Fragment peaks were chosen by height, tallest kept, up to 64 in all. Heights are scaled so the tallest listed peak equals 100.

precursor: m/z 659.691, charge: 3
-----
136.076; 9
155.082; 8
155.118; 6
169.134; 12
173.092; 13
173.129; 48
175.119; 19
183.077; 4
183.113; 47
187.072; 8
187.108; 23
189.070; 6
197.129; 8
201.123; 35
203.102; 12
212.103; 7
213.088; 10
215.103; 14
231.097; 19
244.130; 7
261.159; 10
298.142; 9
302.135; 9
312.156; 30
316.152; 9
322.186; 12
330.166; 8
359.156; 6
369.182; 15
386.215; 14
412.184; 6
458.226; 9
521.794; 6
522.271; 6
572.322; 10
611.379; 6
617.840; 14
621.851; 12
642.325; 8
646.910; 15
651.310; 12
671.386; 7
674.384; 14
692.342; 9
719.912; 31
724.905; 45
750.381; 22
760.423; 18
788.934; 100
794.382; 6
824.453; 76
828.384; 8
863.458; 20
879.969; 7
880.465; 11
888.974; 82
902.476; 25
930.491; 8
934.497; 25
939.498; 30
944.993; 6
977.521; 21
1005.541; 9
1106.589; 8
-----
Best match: VTEAGATITRPIFSFPGGR (99%)
Calculated monoisotopic mass: 1976.0480 Da
Bond coverage: 12 of 18
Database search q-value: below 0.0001
Protein match: Glyoxalase/bleomycin resistance protein/dioxygenase (Pden_3615, A1B838)
Measured neutral mass: 1976.051 Da
Explained peaks:
175.119  y1
386.215  y4
880.465  y8
977.521  y9
617.840  y11²⁺
674.384  y12²⁺
724.905  y13²⁺
760.423  y14²⁺
788.934  y15²⁺
824.453  y16²⁺
888.974  y17²⁺
939.498  y18²⁺
201.123  b2
330.166  b3
458.226  b5
879.969  y17-H2O²⁺
930.491  y18-H2O²⁺
183.113  b2-H2O
312.156  b3-H2O
173.129  a2
155.082  PG internal
173.092  AT internal
203.102  TE-CO internal
212.103  PGG internal
213.088  TE-H2O internal
231.097  TE internal
261.159  IF internal
302.135  TEA internal
359.156  TEAG internal

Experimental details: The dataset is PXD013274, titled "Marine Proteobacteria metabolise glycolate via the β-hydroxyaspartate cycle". The biological source of the sample is Paracoccus denitrificans PD1222. Sample conditions: strain: PD1222; material: cells; time: mid-exponential phase; extract: SDS lysate, tryptic peptides (SP3). Proteins were cut into peptides with trypsin. The peptides were measured on Q Exactive.